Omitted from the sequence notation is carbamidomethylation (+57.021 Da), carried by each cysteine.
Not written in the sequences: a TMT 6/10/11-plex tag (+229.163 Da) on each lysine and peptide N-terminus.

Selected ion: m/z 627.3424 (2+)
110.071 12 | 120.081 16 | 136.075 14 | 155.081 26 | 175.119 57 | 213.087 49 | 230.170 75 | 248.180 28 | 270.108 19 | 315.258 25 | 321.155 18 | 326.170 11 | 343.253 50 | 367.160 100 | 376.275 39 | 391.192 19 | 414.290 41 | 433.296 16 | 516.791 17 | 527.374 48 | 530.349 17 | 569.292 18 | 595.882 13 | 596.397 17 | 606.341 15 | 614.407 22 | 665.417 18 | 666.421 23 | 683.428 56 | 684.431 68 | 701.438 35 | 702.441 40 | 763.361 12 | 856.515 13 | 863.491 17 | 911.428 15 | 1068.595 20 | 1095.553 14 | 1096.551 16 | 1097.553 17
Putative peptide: unidentified
Measured neutral mass: 1252.670 Da

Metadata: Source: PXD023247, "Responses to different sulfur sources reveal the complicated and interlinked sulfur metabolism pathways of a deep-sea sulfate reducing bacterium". Source species: Oceanidesulfovibrio marinus. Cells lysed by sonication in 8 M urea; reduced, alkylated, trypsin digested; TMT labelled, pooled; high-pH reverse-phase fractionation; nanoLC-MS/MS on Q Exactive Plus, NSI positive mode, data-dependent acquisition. Recorded for this sample: run type: fraction series; strain: CS1; material: cells. The peptides come from proteins digested with trypsin. Peptides were fragmented with HCD and the spectra were recorded on Q Exactive Plus.